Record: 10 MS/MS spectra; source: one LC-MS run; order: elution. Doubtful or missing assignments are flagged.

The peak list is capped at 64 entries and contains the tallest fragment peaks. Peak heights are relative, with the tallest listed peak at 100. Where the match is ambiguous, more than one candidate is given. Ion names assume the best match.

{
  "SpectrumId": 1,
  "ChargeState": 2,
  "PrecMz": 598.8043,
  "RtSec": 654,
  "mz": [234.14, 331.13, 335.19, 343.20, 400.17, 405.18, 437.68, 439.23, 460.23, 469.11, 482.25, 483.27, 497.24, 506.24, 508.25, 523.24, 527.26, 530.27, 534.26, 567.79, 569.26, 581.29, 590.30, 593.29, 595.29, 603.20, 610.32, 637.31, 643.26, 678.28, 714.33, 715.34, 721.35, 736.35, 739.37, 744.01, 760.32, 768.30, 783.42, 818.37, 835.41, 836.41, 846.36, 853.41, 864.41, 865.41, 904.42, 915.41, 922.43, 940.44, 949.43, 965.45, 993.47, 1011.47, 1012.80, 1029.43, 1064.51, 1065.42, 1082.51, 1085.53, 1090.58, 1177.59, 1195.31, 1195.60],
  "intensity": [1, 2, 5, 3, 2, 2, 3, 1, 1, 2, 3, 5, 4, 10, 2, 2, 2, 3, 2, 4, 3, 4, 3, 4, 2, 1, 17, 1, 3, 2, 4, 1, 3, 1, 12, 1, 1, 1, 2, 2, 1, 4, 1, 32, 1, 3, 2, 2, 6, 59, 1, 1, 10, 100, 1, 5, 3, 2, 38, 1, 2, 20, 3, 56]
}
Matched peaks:
| m/z | ion |
|---|---|
| 234.14 | y2 +SK |
| 335.19 | y3 +T |
| 610.32 | y5 +QF |
| 739.37 | y6 +E |
| 853.41 | y7 +N |
| 940.44 | y8 +S |
| 1011.47 | y9 +A |
| 506.24 | y9++ |
| 1082.51 | y10 +A |
| 343.20 | b4 |
| 714.33 | b7 +NEQ |
| 593.29 | y5-NH3 |
| 721.35 | y6-H2O |
| 835.41 | y7-H2O |
| 922.43 | y8-H2O |
| 993.47 | y9-H2O |
| 497.24 | y9-H2O++ |
| 1064.51 | y10-H2O |
| 439.23 | b5-H2O |
| 569.26 | b6-NH3 |
| 1195.60 | prec |
| 836.41 | y7-H2O 13C |
Peptide: LAASNEQFTSK at M+1
Match confidence: 99%
Calculated monoisotopic mass: 1194.5881 Da
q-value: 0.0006

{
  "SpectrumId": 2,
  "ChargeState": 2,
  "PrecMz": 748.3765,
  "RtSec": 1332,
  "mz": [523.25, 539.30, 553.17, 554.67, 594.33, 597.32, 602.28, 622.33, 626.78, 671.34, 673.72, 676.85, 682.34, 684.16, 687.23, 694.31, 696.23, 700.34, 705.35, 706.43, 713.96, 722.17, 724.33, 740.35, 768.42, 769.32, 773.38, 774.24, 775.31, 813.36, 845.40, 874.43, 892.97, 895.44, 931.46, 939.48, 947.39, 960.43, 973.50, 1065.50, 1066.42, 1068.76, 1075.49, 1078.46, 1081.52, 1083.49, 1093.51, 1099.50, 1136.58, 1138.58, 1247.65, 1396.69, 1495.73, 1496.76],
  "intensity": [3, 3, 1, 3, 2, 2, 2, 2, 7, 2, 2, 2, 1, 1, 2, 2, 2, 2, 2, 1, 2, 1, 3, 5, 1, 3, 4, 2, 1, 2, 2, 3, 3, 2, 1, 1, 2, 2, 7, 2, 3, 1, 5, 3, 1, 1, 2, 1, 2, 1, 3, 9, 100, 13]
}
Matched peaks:
| m/z | ion |
|---|---|
| 773.38 | y7 |
| 874.43 | y8 +T |
| 973.50 | y9 +V |
| 1396.69 | y12 +PYY |
| 523.25 | b4 |
| 622.33 | b5 +V |
| 1093.51 | b10 |
| 602.28 | y5-NH3 |
| 705.35 | b6-H2O |
| 594.33 | a5 |
Peptide: VPYYVTPGSEQ[Deamidated]VR
Match confidence: 65%
Next best: VPYYVTPGSEQVR[Deamidated] (5%)

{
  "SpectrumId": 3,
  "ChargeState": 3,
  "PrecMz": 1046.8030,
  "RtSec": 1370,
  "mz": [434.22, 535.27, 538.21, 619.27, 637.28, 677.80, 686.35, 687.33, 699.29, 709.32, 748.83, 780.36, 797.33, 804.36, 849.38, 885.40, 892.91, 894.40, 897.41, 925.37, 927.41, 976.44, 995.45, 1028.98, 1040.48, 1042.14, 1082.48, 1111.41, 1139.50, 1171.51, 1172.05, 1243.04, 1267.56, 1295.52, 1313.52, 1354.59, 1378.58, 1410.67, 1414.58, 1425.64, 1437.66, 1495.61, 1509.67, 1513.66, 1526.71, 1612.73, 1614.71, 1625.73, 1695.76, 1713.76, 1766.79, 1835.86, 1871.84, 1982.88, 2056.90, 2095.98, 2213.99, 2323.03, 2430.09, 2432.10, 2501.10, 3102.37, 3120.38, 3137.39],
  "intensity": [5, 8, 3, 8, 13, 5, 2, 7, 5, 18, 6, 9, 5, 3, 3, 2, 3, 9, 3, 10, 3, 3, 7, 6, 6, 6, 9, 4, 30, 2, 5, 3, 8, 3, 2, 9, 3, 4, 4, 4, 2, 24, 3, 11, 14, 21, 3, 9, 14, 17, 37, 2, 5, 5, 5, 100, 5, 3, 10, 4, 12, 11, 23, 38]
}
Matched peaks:
| m/z | ion |
|---|---|
| 434.22 | y4 |
| 535.27 | y5 +T |
| 709.32 | y6 +C[Propionamide] |
| 780.36 | y7 +A |
| 894.40 | y8 +N |
| 995.45 | y9 +T |
| 1082.48 | y10 +S |
| 1139.50 | y11 +G |
| 1267.56 | y12 +Q |
| 1354.59 | y13 +S |
| 677.80 | y13++ |
| 1425.64 | y14 +A |
| 1625.73 | y16 +VT |
| 2213.99 | y22 |
| 1437.66 | y29++ |
| 538.21 | b5 |
| 637.28 | b6 +V |
| 797.33 | b7 +C[Carbamidomethyl] |
| 925.37 | b9 +GA |
| 1111.41 | b11 +GE |
| 1313.52 | b13 +TT |
| 1414.58 | b14 +T |
| 1513.66 | b15 +V |
| 1612.73 | b16 +V |
| 1713.76 | b17 +T |
| 1871.84 | b19 +AS |
| 2056.90 | b21 +QG |
| 2430.09 | b25 |
| 1509.67 | y15-NH3 |
| 804.36 | y16-H2O++ |
| 1243.04 | y25-NH3++ |
| 619.27 | b6-H2O |
| 1295.52 | b13-H2O |
| 1695.76 | b17-H2O |
| 1766.79 | b18-H2O |
| 1982.88 | b20-NH3 |
Peptide: TYSDAVC[Carbamidomethyl]GAGETTTVVTASQGSTNAC[Propionamide]TADTK
Match confidence: 75%

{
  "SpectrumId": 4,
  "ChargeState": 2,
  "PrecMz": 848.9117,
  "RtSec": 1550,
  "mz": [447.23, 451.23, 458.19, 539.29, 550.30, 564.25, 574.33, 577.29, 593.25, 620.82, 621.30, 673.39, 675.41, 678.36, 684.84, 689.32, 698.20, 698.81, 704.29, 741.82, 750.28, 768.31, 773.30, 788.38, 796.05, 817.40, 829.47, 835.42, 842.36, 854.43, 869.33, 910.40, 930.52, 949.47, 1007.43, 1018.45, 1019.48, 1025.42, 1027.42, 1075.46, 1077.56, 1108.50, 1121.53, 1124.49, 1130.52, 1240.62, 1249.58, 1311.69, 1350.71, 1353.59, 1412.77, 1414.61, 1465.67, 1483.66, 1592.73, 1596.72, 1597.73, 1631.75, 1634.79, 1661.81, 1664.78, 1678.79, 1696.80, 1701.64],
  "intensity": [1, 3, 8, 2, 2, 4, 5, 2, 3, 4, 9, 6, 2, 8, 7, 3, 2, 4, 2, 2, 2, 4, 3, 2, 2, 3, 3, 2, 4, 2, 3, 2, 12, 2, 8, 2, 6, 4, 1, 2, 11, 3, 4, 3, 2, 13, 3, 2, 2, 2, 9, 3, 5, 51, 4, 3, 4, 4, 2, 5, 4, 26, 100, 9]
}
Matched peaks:
| m/z | ion |
|---|---|
| 451.23 | y3 +FER |
| 550.30 | y4 +V |
| 678.36 | y6 +GA |
| 949.47 | y9 +GDV |
| 1121.53 | y11 +DG |
| 1249.58 | y12 +Q |
| 698.81 | y13++ +M[Oxidation] |
| 1483.66 | y14 +S |
| 1596.72 | y15 +I |
| 447.23 | b4 |
| 1018.45 | b10 |
| 1075.46 | b11 +G |
| 1597.73 | y15 13C |
Peptide: VISM[Oxidation]QDGGDVGAVFER at M+1
Match confidence: 99%
Calculated monoisotopic mass: 1694.7934 Da
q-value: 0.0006

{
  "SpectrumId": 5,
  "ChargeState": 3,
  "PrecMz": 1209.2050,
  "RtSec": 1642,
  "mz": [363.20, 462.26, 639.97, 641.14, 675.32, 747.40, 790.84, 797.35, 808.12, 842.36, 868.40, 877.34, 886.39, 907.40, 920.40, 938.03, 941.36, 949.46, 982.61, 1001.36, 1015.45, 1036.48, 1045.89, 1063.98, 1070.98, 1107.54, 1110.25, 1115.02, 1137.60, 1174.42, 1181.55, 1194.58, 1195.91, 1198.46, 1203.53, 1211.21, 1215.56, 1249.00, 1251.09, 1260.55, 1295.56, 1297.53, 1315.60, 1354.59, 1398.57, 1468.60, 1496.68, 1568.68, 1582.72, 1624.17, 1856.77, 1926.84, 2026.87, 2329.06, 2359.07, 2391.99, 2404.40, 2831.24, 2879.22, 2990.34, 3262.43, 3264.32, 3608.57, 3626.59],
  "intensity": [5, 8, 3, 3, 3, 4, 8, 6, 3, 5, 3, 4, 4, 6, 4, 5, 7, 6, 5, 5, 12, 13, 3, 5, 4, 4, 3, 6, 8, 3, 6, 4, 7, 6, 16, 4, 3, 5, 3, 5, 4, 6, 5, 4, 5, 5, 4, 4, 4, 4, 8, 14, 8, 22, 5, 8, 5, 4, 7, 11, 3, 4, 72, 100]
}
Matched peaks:
| m/z | ion |
|---|---|
| 462.26 | y4 |
| 747.40 | y7 +N[Deamidated]GI |
| 949.46 | y9 +DS |
| 1036.48 | y10 +S |
| 1107.54 | y11 +A |
| 1354.59 | y13 +SC[Carbamidomethyl] |
| 1468.60 | y14 +N |
| 1926.84 | y19 |
| 1063.98 | y21++ +VT |
| 2329.06 | y23 +TT |
| 941.36 | b9 |
| 1198.46 | b12 +GEA |
| 1297.53 | b13 +V |
| 1398.57 | b14 +T |
| 2359.07 | b24 |
| 2879.22 | b29 |
| 1203.53 | prec-NH3+++ |
Peptide: TYTDGVC[Carbamidomethyl]GSGEAVTTVTASQTANSC[Carbamidomethyl]ASDSN[Deamidated]GIVDTK
Match confidence: 85%
Calculated monoisotopic mass: 3624.5679 Da
Error: +7.0 ppm
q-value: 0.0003

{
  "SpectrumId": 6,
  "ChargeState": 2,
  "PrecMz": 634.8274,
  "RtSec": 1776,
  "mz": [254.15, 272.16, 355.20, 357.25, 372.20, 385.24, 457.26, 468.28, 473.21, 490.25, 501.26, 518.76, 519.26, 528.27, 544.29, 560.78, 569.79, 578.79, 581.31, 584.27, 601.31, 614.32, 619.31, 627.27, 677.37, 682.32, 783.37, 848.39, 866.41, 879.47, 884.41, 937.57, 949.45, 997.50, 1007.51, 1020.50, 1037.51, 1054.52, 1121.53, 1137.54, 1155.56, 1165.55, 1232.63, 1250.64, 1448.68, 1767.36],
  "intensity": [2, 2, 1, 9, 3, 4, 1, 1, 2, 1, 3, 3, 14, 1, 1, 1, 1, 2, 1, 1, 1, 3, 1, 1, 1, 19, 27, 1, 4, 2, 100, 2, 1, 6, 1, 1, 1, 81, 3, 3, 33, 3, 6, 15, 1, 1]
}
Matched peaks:
| m/z | ion |
|---|---|
| 519.26 | y5 |
| 682.32 | y6 +Y |
| 783.37 | y7 +T |
| 884.41 | y8 +T |
| 997.50 | y9 +I |
| 1054.52 | y10 +G |
| 1155.56 | y11 +T |
| 272.16 | b3 +LTG |
| 385.24 | b4 +I |
| 866.41 | y8-H2O |
| 490.25 | y9-H2O++ |
| 518.76 | y10-H2O++ |
| 254.15 | b3-H2O |
| 468.28 | b5-H2O |
| 879.47 | b8-H2O |
| 357.25 | a4 |
Peptide: LTGITTYFAD[Dehydrated]GK
Match confidence: 85%
Calculated monoisotopic mass: 1267.6449 Da
Error: -3.6 ppm
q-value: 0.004

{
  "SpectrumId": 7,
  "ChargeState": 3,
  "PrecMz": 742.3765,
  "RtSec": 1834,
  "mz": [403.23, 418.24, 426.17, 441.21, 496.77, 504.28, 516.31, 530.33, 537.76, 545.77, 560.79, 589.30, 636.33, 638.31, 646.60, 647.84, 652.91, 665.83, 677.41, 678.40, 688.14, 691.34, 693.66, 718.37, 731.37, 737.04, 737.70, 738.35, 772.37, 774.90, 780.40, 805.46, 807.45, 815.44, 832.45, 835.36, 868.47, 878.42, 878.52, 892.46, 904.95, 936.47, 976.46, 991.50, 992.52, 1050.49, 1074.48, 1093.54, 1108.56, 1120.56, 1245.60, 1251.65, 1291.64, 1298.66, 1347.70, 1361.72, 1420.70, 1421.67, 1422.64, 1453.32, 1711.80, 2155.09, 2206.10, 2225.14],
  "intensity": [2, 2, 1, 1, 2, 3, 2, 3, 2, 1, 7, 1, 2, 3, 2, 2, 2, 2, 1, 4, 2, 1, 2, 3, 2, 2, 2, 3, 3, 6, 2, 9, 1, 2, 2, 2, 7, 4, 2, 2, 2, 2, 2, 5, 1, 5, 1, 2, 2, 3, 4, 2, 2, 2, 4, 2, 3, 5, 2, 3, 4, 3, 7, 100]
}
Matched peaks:
| m/z | ion |
|---|---|
| 403.23 | y3 +LDR |
| 936.47 | y9 |
| 1120.56 | y11 +AL |
| 560.79 | y11++ |
| 589.30 | y12++ +G |
| 1291.64 | y13 +N |
| 731.37 | y15++ +LG |
| 665.83 | y14-H2O++ |
Peptide: RVDYMPLGNGALAGNSFGLDR at M+2
Match confidence: 40%

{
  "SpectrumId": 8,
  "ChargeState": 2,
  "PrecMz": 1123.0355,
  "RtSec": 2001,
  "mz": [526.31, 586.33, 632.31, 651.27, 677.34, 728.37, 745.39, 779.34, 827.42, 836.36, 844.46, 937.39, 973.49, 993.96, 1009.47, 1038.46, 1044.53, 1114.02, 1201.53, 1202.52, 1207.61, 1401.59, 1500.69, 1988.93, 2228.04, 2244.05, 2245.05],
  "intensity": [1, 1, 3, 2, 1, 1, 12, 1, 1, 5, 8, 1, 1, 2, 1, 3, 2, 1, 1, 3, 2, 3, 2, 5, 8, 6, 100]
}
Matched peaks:
| m/z | ion |
|---|---|
| 651.27 | y6 |
| 779.34 | y7 +Q |
| 836.36 | y8 +G |
| 937.39 | y9 +T |
| 1038.46 | y10 +T |
| 1201.53 | y11 +Y |
| 1401.59 | y13 +EA |
| 1500.69 | y14 +V |
| 632.31 | b6 |
| 745.39 | b7 +I |
| 844.46 | b8 +V |
| 973.49 | b9 +E |
| 1044.53 | b10 +A |
| 1207.61 | b11 +Y |
| 728.37 | b7-NH3 |
| 827.42 | b8-NH3 |
| 1114.02 | prec-H2O++ |
| 2245.05 | prec |
Peptide: GSNPYLIVEAYTTGQSC[Carbamidomethyl]AADK
Match confidence: 99%
Calculated monoisotopic mass: 2244.0369 Da
Error: +8.7 ppm
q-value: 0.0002
Termini: one end was not made by the enzyme

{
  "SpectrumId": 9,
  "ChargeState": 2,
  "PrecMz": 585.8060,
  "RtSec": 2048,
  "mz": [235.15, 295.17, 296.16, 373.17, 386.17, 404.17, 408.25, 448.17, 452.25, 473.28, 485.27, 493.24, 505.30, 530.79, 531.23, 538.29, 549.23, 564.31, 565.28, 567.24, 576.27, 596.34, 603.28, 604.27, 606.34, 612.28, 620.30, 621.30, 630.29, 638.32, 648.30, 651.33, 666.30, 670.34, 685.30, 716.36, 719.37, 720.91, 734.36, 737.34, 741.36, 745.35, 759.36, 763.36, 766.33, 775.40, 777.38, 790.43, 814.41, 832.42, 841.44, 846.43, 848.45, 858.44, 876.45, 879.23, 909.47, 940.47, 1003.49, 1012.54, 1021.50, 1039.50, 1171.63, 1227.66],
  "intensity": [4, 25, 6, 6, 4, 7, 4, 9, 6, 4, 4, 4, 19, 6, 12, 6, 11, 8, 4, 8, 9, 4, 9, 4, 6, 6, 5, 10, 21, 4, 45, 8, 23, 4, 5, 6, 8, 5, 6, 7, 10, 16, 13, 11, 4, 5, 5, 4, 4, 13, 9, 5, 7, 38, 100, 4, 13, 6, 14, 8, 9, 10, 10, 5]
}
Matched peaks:
| m/z | ion |
|---|---|
| 295.17 | y2 +YL |
| 408.25 | y3 +L |
| 505.30 | y4 +P |
| 606.34 | y5 +T |
| 666.30 | b7 |
| 763.36 | b8 +P |
| 876.45 | b9 +L |
| 1039.50 | b10 +Y |
| 648.30 | b7-H2O |
| 745.35 | b8-H2O |
| 858.44 | b9-H2O |
| 1021.50 | b10-H2O |
Peptide: VYGSGTTPLYL
Match confidence: 99%
Calculated monoisotopic mass: 1169.5968 Da
Error: +0.5 ppm
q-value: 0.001
Termini: one end was not made by the enzyme

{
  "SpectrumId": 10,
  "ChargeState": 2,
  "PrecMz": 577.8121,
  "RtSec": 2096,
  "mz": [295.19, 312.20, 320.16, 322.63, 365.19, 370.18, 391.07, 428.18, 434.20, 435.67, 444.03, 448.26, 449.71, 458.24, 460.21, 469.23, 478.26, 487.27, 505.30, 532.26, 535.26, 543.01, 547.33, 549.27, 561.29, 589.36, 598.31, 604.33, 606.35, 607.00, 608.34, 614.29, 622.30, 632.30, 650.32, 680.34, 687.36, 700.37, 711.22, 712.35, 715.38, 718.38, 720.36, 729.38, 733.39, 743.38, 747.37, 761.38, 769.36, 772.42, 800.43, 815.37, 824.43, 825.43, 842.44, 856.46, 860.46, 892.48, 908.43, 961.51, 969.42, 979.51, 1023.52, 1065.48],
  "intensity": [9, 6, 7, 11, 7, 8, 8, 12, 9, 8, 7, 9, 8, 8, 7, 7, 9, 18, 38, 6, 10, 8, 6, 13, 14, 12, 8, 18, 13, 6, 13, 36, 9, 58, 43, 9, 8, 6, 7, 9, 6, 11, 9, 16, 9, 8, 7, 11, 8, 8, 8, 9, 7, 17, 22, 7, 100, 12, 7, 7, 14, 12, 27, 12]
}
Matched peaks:
| m/z | ion |
|---|---|
| 505.30 | y4 |
| 606.35 | y5 +T |
| 892.48 | y9 |
| 320.16 | b3 +VYG |
| 549.27 | b6 +AGT |
| 650.32 | b7 +T |
| 747.37 | b8 +P |
| 860.46 | b9 +L |
| 1023.52 | b10 +Y |
| 632.30 | b7-H2O |
| 842.44 | b9-H2O |
| 312.20 | int. TPL |
Peptide: VYGAGTTPLYL
Match confidence: 99%
Calculated monoisotopic mass: 1153.6019 Da
Error: +6.7 ppm
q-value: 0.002
Termini: one end was not made by the enzyme

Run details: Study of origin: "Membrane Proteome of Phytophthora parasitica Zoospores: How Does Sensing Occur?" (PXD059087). This sample is of Phytophthora nicotianae origin. Recorded for this sample: material: zoospore cell body membrane fraction; time: zoospore stage; medium: V8 liquid medium, then 2% water agar for 7 days, zoospores released in water; extract: membrane-enriched (Mem-PER), SDS-PAGE gel band in-gel tryptic digest. Proteins were cut into peptides with trypsin. Acquired on timsTOF Pro.